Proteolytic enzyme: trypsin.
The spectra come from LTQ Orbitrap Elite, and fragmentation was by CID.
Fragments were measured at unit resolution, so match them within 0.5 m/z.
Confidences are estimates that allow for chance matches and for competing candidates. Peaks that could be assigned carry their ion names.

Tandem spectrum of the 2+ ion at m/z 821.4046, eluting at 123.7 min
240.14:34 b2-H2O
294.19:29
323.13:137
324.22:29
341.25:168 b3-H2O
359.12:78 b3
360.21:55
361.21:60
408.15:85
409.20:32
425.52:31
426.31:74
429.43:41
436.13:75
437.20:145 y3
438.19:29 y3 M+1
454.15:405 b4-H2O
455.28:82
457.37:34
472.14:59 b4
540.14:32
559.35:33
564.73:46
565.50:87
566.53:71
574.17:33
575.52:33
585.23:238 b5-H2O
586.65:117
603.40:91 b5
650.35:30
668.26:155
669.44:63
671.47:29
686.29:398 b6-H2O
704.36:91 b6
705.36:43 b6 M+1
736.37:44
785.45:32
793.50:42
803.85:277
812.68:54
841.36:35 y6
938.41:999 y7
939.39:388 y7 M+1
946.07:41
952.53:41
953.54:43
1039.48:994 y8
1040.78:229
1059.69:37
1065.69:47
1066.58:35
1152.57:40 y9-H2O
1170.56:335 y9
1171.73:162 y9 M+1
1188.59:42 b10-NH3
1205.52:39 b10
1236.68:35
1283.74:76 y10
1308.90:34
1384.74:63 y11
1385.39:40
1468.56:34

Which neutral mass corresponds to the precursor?
The value is 1640.795 Da, the product of (m/z − 1.00728) and 2.

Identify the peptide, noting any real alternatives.
EQTLMTPYLQFDR (99%)

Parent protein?
Pantothenate kinase (coaA, P0A6I5), residues 5 to 17.

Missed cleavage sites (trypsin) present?
Missed sites: 0.

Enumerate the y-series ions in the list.
y3, y6, y7, y8, y9, y10 and y11.